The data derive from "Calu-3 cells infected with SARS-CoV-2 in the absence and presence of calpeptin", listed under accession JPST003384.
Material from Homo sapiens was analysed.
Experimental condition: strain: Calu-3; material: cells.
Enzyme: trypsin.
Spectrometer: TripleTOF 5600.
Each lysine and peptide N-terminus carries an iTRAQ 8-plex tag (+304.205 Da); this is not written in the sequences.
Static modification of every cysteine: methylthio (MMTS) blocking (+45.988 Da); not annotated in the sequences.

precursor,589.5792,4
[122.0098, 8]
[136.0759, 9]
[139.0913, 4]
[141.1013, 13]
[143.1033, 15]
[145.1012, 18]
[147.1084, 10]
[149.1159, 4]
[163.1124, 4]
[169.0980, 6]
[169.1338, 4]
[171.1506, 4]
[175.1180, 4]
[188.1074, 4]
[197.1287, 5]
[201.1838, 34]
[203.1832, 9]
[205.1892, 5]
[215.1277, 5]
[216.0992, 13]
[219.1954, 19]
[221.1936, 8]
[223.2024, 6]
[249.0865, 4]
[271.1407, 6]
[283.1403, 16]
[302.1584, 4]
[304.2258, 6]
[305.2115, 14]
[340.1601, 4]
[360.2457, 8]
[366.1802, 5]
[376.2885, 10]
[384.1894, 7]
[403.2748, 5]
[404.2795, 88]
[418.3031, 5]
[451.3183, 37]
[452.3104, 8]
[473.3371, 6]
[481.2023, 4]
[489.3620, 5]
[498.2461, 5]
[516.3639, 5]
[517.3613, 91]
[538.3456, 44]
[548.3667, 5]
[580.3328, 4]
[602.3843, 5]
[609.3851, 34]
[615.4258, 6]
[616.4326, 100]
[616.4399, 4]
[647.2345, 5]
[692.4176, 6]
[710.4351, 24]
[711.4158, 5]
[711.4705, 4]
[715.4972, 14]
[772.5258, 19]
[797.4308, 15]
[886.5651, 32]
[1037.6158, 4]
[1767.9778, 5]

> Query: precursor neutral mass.
2354.288 Da, which is the difference m/z − 1.00728 multiplied by 4.

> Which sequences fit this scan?
VIVVGNPANTNCLTASK
Match probability: 99%

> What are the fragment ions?
616.4326 (b3) | 517.3613 (b2) | 404.2795 (b1) | 538.3456 (y2) | 451.3183 (y1) | 609.3851 (y3) | 886.5651 (b6) | 710.4351 (y4) | 772.5258 (b5) | 283.1403 (internal-NPA) | 305.2115 (intact tag) | 715.4972 (b4) | 216.0992 (internal-NT) | 141.1013 (internal-PA-CO) | 376.2885 (a1) | 384.1894 (internal-PANT) | 692.4176 (y4-H2O) | 271.1407 (internal-VGN) | 169.0980 (internal-PA) | 489.3620 (a2) | 1037.6158 (b8-NH3) | 340.1601 (internal-GNPA)

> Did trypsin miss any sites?
None were missed.